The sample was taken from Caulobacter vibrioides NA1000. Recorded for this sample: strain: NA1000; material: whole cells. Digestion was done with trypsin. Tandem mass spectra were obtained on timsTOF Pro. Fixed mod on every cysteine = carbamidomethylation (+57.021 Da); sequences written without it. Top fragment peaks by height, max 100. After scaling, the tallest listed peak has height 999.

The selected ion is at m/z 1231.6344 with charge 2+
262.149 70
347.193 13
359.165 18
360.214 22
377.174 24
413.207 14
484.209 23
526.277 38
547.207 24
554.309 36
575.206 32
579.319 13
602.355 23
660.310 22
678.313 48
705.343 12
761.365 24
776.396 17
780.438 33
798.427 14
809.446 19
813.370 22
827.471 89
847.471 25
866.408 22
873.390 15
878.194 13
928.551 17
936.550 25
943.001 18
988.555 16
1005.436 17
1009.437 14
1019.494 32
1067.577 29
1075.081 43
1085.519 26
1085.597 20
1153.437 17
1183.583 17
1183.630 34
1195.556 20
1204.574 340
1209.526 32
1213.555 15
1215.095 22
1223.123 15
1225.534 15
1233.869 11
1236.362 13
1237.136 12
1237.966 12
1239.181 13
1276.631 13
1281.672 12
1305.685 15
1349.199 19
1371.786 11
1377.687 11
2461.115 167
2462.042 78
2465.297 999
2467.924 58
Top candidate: LSDLFNRPFATDPVIAGVTADSR
Match probability: 0.90
Monoisotopic mass: 2461.2601 Da; Precursor error: -2.4 ppm; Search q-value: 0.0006; Observed mass: 2461.254 Da; Order taken from the database: L1-D12, V14-I15, G17-A20, S22-R23
Peak assignments: 262.15 [y2] | 359.17 [y3-H2O] | 377.17 [y3] | 705.34 [y7] | 776.40 [y8] | 988.56 [y10] | 1067.58 [y11-H2O] | 1085.60 [y11] | 1183.58 [y12-NH3] | 1223.12 [p-NH3++] | 1377.69 [b12]